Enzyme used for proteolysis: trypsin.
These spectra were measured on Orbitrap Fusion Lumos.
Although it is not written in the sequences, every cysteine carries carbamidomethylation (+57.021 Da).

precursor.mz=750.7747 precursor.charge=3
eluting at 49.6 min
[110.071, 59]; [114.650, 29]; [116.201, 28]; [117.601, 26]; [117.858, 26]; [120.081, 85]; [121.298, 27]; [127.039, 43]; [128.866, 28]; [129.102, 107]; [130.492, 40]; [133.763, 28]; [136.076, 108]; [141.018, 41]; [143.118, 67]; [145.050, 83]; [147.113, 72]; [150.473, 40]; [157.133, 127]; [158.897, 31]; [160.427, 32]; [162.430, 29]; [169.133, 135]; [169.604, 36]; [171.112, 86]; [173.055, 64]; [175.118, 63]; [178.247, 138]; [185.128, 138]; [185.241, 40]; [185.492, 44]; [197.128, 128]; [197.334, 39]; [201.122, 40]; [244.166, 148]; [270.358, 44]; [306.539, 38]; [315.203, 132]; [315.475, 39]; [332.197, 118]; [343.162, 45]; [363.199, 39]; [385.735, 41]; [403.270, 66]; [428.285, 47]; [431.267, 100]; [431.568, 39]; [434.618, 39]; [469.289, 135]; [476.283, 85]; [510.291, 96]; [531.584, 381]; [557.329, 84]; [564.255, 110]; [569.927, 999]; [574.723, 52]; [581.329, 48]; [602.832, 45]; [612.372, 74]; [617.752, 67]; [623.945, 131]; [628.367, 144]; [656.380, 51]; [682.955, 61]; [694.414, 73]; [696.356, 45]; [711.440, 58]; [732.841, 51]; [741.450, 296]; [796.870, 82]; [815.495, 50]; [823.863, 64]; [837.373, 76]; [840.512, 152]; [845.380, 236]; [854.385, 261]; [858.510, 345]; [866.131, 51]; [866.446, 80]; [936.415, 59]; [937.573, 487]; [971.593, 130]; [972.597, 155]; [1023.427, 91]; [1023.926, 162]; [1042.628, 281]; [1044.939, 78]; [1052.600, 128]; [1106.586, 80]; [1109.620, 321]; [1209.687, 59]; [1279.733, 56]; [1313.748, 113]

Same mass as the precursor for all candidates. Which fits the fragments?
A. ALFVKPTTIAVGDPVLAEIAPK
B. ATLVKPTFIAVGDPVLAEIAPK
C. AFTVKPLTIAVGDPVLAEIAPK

A

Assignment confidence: 99%
Ion assignments:
120.08 imm(F)
129.10 y1-H2O
147.11 y1
157.13 a2
185.13 b2
244.17 y2
315.20 y3
332.20 b3
343.16 int(AVGD)
403.27 a4
428.29 y4
431.27 b4
469.29 y9^2
510.29 int(PVLAE)
557.33 y5
628.37 y6
741.45 y7
840.51 y8
858.51 b8
937.57 y9
971.59 b9
972.60 b9 isotope
1042.63 b10
1052.60 y10
1109.62 y11
1279.73 y13
1313.75 b13